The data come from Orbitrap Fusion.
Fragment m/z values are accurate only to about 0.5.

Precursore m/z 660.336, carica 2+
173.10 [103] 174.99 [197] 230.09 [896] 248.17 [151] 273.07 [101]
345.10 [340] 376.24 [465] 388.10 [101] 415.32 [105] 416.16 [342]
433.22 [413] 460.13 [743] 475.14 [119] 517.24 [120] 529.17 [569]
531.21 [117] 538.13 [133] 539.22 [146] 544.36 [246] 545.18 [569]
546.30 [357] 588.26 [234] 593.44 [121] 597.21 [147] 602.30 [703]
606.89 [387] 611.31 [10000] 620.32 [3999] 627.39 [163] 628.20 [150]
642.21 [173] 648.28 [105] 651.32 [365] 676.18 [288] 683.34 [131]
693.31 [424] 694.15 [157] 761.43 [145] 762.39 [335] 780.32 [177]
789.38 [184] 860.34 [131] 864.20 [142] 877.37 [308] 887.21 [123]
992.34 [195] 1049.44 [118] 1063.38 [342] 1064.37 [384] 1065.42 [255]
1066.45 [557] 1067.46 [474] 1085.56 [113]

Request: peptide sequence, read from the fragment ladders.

At charge 2+, a precursor m/z of 660.336 gives a neutral mass of 1318.657 Da.

y ladder from the C-terminus, baseline water + proton = 19.018:
y1 376.24: +357.22 = K(+229.16)
y2 433.22: +56.98 = G
y3 546.30: +113.08 = L/I
y4 693.31: +147.01 = F
What is left from the last y ion to MH+: 626.35 = a stretch of undetermined residues

b ladder from the N-terminus, baseline proton = 1.007:
b1 345.10: +344.09 = D with the terminal +229.16
b2 460.13: +115.03 = D

Joining the ladders at b 460.13 and y 693.31: 167.23 = a stretch of undetermined residues

What the steps support is (+229.16)-DD[167.23]FLGK(+229.16); they leave the rest open. I and L are not distinguished.

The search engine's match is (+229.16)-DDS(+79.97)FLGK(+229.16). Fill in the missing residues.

167.23 Da is S(+79.97), whose residues add up to 166.998.
Its calculated mass is 1318.658 Da, and the precursor gives 1318.657.

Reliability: 99%
Peaks accounted for:
376.24	y1
433.22	y2
546.30	y3
693.31	y4
345.10	b1
460.13	b2
416.16	y2-NH3
762.39	y5-H3PO4
877.37	y6-H3PO4
529.17	b3-H3PO4
676.18	b4-H3PO4
789.38	b5-H3PO4
611.31	prec-H3PO4^2+
651.32	prec-H2O^2+
694.15	y4 isotope